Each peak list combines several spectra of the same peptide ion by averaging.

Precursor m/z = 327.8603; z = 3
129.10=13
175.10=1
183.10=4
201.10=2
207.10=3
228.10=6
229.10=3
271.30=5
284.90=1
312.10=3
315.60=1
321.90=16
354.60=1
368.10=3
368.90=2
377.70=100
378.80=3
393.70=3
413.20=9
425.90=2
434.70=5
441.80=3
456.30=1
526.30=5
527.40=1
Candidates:
- VKPMITHR (0.99)
Theoretical neutral mass: 980.5590 Da
Explained intensity: 76%
Source protein: Uncharacterized zinc-type alcohol dehydrogenase-like protein YdjL (ydjL, P77539)
Taxon: Escherichia coli
Annotation: 175.10 is y1 | 312.10 is y2 | 413.20 is y3 | 207.10 is y3++ | 526.30 is y4 | 377.70 is y6++ | 441.80 is y7++ | 228.10 is b2 | 456.30 is b4 | 321.90 is precursor-H2O+++ | 527.40 is y4 isotope

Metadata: Species: Escherichia coli. Fragmentation technique: CID. Fragments were measured at unit resolution, so match them within 0.5 m/z.